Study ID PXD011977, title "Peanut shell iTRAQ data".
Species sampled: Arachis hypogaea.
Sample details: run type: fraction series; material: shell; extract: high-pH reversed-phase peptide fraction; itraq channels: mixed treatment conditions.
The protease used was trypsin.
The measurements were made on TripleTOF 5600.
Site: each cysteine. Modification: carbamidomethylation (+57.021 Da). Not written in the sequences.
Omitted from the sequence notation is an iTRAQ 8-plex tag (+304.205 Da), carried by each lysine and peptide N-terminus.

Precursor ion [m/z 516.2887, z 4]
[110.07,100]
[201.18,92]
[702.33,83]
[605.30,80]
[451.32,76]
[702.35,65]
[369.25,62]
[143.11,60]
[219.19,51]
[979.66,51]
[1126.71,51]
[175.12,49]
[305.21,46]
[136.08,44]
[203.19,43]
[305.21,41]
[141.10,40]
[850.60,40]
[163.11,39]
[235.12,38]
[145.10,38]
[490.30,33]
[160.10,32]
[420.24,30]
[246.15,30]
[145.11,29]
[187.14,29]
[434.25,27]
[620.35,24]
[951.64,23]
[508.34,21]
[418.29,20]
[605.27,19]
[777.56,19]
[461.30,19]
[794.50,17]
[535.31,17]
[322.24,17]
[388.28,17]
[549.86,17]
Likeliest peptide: KIEFPHPTEEAR
Probability: 0.99
Could also be: none close
Modified residues: only the fixed ones | Error: -10.2 ppm | Explained intensity: 38% | Cleavages seen: 8 of 11 | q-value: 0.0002 | Residues the ladder does not order: P5-H6, T8-E10
Ion assignments: imm H = 110.07, y1 = 175.12, y2 = 246.15, cleaved tag = 305.21, b1++ = 369.25, y5 = 605.30, y6 = 702.33, b2 = 850.60, a3 = 951.64, b3 = 979.66, b4 = 1126.71